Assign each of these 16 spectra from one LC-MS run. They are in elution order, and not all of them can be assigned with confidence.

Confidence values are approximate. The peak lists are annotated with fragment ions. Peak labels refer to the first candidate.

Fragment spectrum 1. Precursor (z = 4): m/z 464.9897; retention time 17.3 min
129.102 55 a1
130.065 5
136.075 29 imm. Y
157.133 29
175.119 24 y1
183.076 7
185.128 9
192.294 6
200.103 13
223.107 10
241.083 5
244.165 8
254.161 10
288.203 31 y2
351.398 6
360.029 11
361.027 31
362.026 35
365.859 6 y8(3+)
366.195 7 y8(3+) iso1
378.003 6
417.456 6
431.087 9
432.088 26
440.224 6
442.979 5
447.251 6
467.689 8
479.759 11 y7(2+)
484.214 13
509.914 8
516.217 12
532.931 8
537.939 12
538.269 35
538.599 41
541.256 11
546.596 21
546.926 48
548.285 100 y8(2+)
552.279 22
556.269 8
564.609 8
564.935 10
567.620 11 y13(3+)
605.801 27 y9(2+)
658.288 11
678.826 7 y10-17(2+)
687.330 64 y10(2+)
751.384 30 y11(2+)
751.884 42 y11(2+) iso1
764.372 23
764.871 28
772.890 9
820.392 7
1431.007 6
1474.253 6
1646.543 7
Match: [Carbamyl]-LAQKYDHQREQELR - 0.98
Error: +0.4 ppm

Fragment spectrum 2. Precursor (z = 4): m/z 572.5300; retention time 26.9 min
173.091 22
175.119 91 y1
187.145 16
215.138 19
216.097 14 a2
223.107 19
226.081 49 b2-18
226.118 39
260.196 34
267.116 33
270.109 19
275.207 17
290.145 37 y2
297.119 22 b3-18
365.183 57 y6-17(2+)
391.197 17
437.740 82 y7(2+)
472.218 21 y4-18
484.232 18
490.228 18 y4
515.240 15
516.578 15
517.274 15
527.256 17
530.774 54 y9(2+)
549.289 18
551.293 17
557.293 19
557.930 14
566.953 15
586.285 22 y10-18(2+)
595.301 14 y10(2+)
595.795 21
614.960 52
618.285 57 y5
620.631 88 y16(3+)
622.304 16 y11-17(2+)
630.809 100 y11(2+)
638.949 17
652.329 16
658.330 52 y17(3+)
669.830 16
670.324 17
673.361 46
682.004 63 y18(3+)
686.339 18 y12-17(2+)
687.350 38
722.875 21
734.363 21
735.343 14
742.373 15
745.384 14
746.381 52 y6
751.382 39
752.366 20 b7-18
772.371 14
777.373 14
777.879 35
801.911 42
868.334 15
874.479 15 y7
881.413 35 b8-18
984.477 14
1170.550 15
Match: ENAIDRAEQAEADKKQAEDR - 0.99
Error: +3.2 ppm

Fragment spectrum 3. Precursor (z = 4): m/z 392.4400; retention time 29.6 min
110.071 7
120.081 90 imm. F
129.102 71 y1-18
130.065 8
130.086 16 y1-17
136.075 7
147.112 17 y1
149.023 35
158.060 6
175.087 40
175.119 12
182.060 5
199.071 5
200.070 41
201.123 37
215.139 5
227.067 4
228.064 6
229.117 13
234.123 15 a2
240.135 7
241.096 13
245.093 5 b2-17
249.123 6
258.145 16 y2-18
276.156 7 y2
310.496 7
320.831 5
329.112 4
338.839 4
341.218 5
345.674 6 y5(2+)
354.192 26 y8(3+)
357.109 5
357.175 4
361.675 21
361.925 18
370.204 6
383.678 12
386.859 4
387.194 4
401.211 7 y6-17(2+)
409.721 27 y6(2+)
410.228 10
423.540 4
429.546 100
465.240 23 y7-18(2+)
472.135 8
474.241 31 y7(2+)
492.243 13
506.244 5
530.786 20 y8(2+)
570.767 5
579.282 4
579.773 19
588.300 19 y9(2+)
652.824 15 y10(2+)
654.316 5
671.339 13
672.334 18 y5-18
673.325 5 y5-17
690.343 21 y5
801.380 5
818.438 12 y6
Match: NFEDLEKEREEK at M+1 - 0.80 / N[Deamidated]FEDLEKEREEK - 0.10

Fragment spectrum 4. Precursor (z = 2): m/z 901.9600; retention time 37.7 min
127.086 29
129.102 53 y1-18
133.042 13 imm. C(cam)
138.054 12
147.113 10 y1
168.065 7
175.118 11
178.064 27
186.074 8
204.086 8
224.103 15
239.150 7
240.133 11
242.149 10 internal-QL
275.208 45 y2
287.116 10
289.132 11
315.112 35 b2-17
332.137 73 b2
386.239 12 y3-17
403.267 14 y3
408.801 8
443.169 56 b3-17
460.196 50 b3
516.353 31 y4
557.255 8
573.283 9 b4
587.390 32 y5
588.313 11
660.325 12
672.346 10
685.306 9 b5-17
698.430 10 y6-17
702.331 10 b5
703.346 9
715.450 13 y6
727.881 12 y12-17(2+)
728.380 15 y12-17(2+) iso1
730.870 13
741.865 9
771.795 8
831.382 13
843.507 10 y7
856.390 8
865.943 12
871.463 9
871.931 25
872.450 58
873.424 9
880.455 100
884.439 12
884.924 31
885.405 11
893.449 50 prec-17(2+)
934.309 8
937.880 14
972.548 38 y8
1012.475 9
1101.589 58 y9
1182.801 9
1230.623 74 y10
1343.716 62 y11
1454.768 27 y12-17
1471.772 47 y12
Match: [Carbamyl]-C[Carbamidomethyl]KQLEEEQQALQKK - 0.99
Error: +3.4 ppm

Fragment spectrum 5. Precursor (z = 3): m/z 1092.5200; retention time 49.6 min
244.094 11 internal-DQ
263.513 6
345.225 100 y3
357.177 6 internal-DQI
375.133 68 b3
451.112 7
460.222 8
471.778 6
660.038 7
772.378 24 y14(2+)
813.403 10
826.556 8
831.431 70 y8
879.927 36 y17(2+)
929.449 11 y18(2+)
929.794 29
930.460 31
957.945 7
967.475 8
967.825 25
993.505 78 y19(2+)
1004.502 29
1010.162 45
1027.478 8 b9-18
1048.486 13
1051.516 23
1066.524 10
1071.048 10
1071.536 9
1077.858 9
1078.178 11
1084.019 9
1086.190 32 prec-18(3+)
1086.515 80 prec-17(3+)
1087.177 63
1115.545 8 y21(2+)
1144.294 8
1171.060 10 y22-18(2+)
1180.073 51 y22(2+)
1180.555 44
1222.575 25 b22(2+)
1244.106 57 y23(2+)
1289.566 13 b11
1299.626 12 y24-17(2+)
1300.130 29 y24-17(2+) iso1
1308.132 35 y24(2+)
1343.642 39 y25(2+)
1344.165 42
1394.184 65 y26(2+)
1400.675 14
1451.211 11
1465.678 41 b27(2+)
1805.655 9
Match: MDQITAQKEEDKVGGTPSREQDAAQTDGLR at M+1 - 0.90

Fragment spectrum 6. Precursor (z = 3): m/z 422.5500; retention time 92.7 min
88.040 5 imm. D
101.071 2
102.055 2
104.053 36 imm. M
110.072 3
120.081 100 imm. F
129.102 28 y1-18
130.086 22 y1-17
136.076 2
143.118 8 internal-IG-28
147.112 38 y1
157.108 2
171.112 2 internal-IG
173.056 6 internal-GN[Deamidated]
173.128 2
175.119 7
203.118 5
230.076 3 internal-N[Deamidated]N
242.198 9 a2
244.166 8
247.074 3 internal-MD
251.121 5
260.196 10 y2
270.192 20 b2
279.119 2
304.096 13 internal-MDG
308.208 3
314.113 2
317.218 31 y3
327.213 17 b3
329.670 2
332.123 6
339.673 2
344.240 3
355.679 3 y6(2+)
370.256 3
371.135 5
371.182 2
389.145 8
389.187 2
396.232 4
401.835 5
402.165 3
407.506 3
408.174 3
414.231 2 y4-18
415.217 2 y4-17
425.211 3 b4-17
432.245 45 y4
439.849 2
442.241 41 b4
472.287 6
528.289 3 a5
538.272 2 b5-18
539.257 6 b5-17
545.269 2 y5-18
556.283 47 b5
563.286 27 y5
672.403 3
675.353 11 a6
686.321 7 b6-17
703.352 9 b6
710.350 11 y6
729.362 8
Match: RIGN[Deamidated]NFMDGLK - 0.98
Error: +3.8 ppm

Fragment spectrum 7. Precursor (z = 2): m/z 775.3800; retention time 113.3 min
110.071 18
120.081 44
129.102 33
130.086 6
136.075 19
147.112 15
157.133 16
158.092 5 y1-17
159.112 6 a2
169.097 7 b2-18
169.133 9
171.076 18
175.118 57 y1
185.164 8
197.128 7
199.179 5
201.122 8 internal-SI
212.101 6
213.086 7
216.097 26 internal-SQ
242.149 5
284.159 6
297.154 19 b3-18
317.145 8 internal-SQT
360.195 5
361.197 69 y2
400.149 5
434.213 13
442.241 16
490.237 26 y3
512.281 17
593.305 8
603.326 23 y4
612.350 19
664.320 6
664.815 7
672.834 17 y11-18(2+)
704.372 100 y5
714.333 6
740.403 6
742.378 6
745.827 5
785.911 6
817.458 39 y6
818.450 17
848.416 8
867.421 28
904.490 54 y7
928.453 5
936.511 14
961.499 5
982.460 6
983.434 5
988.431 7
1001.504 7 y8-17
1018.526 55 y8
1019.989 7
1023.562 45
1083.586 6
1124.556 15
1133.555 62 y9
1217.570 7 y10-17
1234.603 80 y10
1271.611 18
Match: VSQTDNSITLEWR at M+1 - 0.80 / VSQ[Deamidated]TDNSITLEWR - 0.10

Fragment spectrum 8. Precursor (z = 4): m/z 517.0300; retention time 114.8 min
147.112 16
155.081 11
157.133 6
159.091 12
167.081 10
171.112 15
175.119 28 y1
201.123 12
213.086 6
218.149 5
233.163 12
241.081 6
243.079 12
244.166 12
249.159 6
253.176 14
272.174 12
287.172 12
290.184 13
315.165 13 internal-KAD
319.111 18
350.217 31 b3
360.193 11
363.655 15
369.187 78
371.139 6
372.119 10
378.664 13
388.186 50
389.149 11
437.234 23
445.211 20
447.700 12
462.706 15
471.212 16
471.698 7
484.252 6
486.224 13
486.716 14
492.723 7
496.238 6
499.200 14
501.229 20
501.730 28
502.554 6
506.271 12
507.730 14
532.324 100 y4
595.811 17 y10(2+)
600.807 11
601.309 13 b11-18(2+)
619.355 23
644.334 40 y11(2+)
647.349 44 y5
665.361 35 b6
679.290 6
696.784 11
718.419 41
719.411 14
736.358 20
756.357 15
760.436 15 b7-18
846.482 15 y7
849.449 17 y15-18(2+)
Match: IVHIN[Deamidated]SIPTNEKADPFLR - 0.90
Error: -4.6 ppm

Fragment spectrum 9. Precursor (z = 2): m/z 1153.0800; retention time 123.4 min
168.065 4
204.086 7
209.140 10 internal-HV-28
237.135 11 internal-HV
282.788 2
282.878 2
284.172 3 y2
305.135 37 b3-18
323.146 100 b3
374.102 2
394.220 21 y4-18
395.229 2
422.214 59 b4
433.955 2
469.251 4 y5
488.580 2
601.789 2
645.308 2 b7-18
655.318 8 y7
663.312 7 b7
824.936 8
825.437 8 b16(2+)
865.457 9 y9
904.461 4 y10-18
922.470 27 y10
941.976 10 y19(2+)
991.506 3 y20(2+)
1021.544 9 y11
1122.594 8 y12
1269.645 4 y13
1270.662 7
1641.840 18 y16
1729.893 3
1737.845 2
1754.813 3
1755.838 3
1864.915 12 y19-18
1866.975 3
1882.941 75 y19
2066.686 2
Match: GQHVPGSPFQFTVGPLGEGGAHK at M+1 - 0.90

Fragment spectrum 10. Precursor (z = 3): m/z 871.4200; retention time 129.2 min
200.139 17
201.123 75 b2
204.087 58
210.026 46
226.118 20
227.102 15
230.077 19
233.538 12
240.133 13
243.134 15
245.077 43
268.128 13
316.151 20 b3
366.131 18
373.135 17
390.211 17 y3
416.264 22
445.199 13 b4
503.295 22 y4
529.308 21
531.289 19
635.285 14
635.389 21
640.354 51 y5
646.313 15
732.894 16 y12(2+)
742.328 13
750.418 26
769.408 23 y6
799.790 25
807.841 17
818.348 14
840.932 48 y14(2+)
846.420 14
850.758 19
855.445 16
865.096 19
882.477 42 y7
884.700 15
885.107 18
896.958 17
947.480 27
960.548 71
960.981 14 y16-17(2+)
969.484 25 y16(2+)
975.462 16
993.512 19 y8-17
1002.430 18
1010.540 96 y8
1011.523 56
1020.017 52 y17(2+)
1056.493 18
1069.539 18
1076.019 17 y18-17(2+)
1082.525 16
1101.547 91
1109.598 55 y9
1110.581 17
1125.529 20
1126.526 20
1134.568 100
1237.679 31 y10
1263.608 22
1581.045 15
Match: SLDEQ[Deamidated]TEQSENLQVQLEHLQSR - 0.60 / SLDEQTEQSENLQVQLEHLQSR at M+1 - 0.40

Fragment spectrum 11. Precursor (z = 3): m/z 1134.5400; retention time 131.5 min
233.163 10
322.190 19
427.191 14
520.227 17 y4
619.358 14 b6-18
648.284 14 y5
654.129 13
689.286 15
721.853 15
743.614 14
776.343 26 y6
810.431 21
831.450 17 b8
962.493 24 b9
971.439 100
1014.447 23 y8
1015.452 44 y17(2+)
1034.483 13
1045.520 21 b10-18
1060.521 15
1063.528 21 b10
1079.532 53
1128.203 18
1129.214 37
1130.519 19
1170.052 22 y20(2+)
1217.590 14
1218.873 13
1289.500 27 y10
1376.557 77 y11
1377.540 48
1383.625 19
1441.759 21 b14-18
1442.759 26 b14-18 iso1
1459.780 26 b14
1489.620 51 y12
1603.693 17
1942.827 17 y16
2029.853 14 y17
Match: VSIHSLGHMTPVLSPQ[Deamidated]NLLSC[Carbamidomethyl]DTHQQQGC[Carbamidomethyl]R - 0.45 / VSIHSLGHMTPVLSPQN[Deamidated]LLSC[Carbamidomethyl]DTHQQQGC[Carbamidomethyl]R - 0.40 / VSIHSLGHMTPVLSPQNLLSC[Carbamidomethyl]DTHQQQGC[Carbamidomethyl]R at M+1 - 0.05

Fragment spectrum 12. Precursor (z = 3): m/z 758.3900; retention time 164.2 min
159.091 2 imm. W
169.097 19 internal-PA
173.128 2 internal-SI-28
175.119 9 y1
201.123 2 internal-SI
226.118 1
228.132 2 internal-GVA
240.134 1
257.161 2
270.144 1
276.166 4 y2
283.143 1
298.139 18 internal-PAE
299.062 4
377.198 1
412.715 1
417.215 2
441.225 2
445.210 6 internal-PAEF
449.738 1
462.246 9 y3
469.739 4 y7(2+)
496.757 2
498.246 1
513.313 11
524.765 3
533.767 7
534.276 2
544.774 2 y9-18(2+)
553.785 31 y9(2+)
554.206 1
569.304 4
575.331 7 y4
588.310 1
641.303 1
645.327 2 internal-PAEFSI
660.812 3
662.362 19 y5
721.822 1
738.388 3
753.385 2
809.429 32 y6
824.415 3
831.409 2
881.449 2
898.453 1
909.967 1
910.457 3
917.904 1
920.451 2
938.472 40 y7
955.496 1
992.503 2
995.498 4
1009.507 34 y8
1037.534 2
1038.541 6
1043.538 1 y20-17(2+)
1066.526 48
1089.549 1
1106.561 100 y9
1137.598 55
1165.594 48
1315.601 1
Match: [Acetyl]-AGGTGLERGVAGVPAEFSIWTR - 0.90
Error: -5.2 ppm

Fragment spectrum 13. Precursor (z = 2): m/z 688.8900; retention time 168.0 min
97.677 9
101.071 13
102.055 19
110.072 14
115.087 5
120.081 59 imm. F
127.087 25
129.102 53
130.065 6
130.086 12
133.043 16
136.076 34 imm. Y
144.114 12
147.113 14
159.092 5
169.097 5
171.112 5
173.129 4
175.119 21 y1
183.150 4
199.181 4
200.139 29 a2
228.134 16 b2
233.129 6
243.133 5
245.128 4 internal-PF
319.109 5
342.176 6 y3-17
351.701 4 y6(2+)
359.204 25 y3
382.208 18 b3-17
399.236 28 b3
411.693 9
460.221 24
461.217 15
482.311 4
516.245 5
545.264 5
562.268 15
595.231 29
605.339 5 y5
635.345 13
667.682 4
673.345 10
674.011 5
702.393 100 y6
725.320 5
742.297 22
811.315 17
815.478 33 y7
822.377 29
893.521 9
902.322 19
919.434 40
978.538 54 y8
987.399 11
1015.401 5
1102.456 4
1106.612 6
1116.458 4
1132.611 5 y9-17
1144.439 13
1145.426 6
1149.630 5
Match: NLK[Carbamyl]YLPFVPSR - 0.75 / [Carbamyl]-NLKYLPFVPSR - 0.20

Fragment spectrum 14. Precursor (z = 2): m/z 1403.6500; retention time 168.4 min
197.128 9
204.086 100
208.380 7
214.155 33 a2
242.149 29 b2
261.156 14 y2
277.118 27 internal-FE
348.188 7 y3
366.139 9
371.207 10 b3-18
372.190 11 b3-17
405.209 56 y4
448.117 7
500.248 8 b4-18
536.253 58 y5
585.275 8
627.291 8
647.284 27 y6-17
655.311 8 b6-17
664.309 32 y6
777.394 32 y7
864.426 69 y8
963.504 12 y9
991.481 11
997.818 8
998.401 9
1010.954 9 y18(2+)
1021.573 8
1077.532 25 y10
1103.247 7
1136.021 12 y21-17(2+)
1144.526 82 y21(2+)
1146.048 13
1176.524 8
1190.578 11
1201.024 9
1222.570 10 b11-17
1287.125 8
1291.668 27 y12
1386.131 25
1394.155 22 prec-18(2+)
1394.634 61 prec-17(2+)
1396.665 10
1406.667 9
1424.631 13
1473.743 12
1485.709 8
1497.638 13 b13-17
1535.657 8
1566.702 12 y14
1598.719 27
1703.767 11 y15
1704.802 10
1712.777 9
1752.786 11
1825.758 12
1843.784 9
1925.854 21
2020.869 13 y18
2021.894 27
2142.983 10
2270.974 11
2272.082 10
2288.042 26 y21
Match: QIFEPGLGMEHC[Carbamidomethyl]DTLNVSLQMGSNK at M+1 - 0.75 / Q[Deamidated]IFEPGLGMEHC[Carbamidomethyl]DTLNVSLQMGSNK - 0.15

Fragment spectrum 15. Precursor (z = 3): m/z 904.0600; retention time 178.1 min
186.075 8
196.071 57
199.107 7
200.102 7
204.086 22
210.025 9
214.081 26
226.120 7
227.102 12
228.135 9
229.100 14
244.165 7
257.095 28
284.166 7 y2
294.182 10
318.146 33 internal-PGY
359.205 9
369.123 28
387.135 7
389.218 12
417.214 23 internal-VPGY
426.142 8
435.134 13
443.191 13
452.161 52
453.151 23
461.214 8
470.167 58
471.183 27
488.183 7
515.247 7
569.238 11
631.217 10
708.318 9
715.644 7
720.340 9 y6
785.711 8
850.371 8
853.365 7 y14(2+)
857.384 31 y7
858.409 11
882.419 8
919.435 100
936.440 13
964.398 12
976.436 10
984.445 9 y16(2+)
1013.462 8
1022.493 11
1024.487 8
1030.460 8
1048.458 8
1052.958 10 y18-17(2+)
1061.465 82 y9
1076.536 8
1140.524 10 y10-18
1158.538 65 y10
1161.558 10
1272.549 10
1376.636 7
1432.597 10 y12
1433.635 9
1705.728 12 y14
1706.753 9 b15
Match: C[Carbamidomethyl]LN[Deamidated]TVPGYVC[Carbamidomethyl]LC[Carbamidomethyl]NPGFHYDASHK - 0.80 / C[Carbamidomethyl]LNTVPGYVC[Carbamidomethyl]LC[Carbamidomethyl]NPGFHYDASHK at M+1 - 0.10

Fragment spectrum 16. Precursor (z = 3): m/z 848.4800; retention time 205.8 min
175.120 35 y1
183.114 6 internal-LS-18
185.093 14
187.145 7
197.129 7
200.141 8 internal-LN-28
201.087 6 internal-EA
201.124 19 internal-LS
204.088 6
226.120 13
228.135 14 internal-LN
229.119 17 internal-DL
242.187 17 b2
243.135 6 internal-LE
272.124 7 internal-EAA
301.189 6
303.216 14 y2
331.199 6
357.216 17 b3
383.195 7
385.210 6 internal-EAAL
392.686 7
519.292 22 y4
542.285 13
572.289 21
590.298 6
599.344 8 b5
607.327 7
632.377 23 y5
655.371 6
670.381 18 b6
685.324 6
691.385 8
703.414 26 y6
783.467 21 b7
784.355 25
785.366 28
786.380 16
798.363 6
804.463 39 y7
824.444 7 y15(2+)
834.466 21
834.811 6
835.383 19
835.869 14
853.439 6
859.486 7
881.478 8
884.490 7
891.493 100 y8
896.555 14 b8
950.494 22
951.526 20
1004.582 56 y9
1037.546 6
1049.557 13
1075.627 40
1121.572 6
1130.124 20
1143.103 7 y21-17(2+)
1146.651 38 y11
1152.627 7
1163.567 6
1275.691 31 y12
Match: LKDLEALLNSK[Carbamyl]EAALSTALSEKR - 0.90
Error: +8.5 ppm

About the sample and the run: Organism: Homo sapiens. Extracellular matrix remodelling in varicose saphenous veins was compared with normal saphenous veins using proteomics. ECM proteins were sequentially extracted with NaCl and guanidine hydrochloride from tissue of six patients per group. Experimental condition: material: saphenous vein tissue; clinical group: normal saphenous vein; extract: 4 M guanidine hydrochloride extract. Proteolysis was carried out with trypsin. Method used for fragmentation: HCD.